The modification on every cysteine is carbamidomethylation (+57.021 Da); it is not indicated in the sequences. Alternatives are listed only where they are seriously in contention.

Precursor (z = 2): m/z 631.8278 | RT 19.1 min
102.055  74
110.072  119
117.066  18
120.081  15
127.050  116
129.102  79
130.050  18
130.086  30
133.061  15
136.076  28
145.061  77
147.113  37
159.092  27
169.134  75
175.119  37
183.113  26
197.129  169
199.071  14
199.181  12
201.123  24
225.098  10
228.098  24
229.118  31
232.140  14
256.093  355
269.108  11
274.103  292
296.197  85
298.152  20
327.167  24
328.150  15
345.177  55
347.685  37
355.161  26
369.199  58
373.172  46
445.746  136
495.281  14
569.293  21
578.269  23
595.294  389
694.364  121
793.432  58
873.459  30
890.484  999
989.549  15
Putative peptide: GSEVPVVPEHGR
Match confidence: very high
Competing matches: n/a
Elemental formula: C54H87N17O18 | Monoisotopic mass: 1261.6415 Da | Precursor error: -0.4 ppm | Bond coverage: 9 of 11 | Protein: Alpha-2-macroglobulin (A2M, Q7SIH1) | Neutral mass: 1261.641 Da | Termini: one end was not made by the enzyme
Annotated peaks: imm(E) = 102.055, imm(H) = 110.072, a2 = 117.066, b2-H2O = 127.050, b2 = 145.061, internal VP-CO = 169.134, y1 = 175.119, internal VP = 197.129, internal EV-CO = 201.123, internal EV = 229.118, y2 = 232.140, b3-H2O = 256.093, b3 = 274.103, internal VPV = 296.197, a4 = 345.177, y6^2 = 347.685, b4-H2O = 355.161, y3 = 369.199, b4 = 373.172, y8^2 = 445.746, y9^2 = 495.281, b6 = 569.293, y5-NH3 = 578.269, y5 = 595.294, y6 = 694.364, y7 = 793.432, y8-NH3 = 873.459, y8 = 890.484, y9 = 989.549

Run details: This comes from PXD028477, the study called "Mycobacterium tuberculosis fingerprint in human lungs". The study's record names Homo sapiens and Mycobacterium tuberculosis H37Rv. Proof-of-concept study testing whether pulmonary tuberculosis can be diagnosed from exhaled breath condensate (EBC) by detecting Mycobacterium tuberculosis lipids, lipoarabinomannan and proteins. Label-free proteomics compared individual EBCs from smear-positive adult TB patients and culture- or smear-positive children with healthy adults, healthy children and adults with bacterial pneumonia, and followed some children during anti-TB treatment. The sample: material: exhaled breath condensate; extract: total protein, trypsin digest. The digest was prepared with trypsin. Instrument of acquisition: Q Exactive HF-X.